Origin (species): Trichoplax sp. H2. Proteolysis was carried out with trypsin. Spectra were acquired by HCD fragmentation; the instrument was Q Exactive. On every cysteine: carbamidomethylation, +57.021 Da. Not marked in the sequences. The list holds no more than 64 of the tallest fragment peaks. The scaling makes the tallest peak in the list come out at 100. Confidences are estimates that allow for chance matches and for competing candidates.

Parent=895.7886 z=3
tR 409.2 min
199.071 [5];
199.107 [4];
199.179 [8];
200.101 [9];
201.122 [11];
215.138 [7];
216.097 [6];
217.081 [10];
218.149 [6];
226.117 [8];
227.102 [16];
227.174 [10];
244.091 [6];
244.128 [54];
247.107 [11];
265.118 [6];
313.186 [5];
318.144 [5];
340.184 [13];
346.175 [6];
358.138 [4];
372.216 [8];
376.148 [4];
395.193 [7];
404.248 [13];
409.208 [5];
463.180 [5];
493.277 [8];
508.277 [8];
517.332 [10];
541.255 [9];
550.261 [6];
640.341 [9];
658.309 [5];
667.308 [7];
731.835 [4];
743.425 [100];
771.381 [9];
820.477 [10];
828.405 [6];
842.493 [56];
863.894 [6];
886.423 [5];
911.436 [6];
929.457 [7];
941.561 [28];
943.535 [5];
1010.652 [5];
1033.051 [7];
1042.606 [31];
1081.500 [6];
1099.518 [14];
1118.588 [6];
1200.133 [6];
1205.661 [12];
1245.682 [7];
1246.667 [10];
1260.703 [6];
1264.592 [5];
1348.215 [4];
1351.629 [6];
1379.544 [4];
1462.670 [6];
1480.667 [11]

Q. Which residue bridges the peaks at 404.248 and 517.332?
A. The gap equals 113.084 and corresponds to leucine or isoleucine (L/I), which has a residue mass of 113.084.

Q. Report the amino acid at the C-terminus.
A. K, lysine.

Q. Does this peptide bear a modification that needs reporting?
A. None to report.

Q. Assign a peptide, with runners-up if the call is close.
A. ELLHFMGTSTFSEYTVVPEISVAK [99%]

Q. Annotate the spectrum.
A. y2+ at 218.149, y4+ at 404.248, y5+ at 517.332, y7+ at 743.425, y7++ at 372.216, y8+ at 842.493, y9+ at 941.561, y10+ at 1042.606, y11+ at 1205.661, b4+ at 493.277, b5+ at 640.341, b6+ at 771.381, b7+ at 828.405, b8+ at 929.457, b11+ at 1264.592, b12+ at 1351.629, b13+ at 1480.667, y2-NH3+ at 201.122, b8-H2O+ at 911.436, b10-H2O+ at 1099.518, b10-H2O++ at 550.261, b12-H2O++ at 667.308, b13-H2O+ at 1462.670, b13-H2O++ at 731.835, b15-H2O++ at 863.894, a2+ at 215.138, internal-SE-H2O at 199.071, internal-PE-CO at 199.107, internal-LL-CO at 199.179, internal-SE at 217.081, internal-PE at 227.102, internal-LL at 227.174, internal-YT-H2O at 247.107, internal-YT at 265.118, internal-PEI at 340.184

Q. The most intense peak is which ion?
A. Ion y7+ is the peak at m/z 743.425: the last 7 residues (PEISVAK), charge 1+.

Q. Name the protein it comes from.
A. S-(hydroxymethyl)glutathione dehydrogenase (TRIADDRAFT_55892, B3RW57, Trichoplax adhaerens), residues 139 to 162.

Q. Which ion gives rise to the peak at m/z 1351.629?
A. The ion b12+ accounts for m/z 1351.629: the first 12 residues (ELLHFMGTSTFS), charge 1+.